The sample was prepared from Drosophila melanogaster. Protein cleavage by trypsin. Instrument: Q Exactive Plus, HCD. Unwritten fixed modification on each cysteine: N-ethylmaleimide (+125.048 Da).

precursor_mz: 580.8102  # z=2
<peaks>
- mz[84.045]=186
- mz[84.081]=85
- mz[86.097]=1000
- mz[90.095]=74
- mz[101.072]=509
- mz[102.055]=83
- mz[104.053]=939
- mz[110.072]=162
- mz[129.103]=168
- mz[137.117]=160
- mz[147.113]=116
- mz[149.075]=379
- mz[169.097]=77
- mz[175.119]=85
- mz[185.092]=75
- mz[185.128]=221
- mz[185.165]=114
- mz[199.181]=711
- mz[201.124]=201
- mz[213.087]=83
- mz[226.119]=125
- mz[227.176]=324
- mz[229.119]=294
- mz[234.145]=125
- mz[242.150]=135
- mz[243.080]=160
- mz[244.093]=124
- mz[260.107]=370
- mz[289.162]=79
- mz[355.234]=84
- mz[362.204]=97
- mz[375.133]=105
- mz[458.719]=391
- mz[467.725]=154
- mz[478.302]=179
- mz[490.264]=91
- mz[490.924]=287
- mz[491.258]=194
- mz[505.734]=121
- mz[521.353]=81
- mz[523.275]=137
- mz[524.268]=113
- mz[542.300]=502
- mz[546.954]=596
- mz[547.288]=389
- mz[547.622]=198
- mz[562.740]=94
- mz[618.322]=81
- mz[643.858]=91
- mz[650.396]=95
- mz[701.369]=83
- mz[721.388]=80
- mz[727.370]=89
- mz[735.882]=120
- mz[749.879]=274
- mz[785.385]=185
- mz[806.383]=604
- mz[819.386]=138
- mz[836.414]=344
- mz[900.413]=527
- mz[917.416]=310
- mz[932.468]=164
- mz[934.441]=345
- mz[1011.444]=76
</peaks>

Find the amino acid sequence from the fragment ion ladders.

The uncharged mass of the precursor at m/z 580.8102 (2+) is 1159.606 Da.

y-ion ladder, read starting at the C-terminus, from H2O plus a proton (19.018):
y1 147.113: +128.095 = K
y2 234.145: +87.032 = S
y3 362.204: +128.059 = Q
y4 490.264: +128.060 = Q
y5 618.322: +128.058 = Q
y7 806.383: +188.061 = a gap, perhaps G + M, or S + T
y8 934.441: +128.058 = Q
Step from the last y ion to MH+: 226.17 = a gap consistent with L/I + L/I

From a start of one proton (1.007), the b ions read from the N-terminal end:
b2 227.176: +226.169 = a gap consistent with L/I + L/I
b3 355.234: +128.058 = Q

Partial sequence: <gap 226.169>Q<gap 188.061>QQQSK.

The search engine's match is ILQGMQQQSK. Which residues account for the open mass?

IL accounts for the 226.169 gap (calc. 226.168).
GM accounts for the 188.061 gap (calc. 188.062).
Its calculated mass is 1159.602 Da, and the precursor gives 1159.606.

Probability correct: 99%
Peak annotations:
  147.113 y1
  234.145 y2
  362.204 y3
  490.264 y4
  618.322 y5
  806.383 y7
  934.441 y8
  467.725 y8++
  524.268 y9++
  227.176 b2
  355.234 b3
  129.103 y1-H2O
  917.416 y8-NH3
  458.719 y8-H2O++
  199.181 a2
  84.045 immonium Q-NH3
  84.081 immonium K-NH3
  86.097 immonium L/I
  101.072 immonium Q
  104.053 immonium M